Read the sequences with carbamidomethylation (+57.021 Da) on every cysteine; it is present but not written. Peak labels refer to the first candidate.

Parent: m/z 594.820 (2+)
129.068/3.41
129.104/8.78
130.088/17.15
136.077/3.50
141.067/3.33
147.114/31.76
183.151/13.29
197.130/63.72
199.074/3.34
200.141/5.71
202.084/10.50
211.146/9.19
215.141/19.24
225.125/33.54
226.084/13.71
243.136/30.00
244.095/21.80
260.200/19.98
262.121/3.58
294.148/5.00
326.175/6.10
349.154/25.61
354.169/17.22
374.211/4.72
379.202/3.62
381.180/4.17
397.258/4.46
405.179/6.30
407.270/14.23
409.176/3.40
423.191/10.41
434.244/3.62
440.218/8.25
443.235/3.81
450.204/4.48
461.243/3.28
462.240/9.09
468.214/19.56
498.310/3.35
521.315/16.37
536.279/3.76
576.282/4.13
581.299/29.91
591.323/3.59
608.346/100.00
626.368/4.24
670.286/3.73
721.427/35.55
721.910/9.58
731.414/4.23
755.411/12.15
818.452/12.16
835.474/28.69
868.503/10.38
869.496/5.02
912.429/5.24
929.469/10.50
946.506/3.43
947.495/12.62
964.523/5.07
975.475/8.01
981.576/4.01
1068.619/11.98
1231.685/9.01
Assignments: 147.114 [y1 +K], 260.200 [y2 +I], 407.270 [y3 +F], 521.315 [y4 +N], 608.346 [y5 +S], 721.427 [y6 +L], 835.474 [y7 +N], 964.523 [y8 +E], 225.125 [b2 +[Gln->pyro-Glu]-QL], 354.169 [b3 +E], 468.214 [b4 +N], 581.299 [b5 +L], 129.104 [y1-H2O], 130.088 [y1-NH3], 591.323 [y5-NH3], 818.452 [y7-NH3], 946.506 [y8-H2O], 947.495 [y8-NH3], 450.204 [b4-H2O], 197.130 [a2], 326.175 [a3], 440.218 [a4], 202.084 [SN internal], 215.141 [LE-CO internal], 226.084 [EN-H2O internal], 243.136 [LE internal], 244.095 [EN internal], 262.121 [NF internal], 349.154 [SNF internal], 462.240 [LSNF internal]
Top hit: [Gln->pyro-Glu]-QLENLSNFIK - very strong
Mods: cyclisation to pyroglutamate on the N-terminus | Molecular formula: C54H85N13O17 | Calculated monoisotopic mass: 1187.6186 Da | Intensity explained: 75% | Bonds covered: 8 of 9 | Protein's organism: Homo sapiens | Precursor neutral mass: 1187.625 Da

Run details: The origin of the sample is Homo sapiens. Note that fragmentation was by HCD.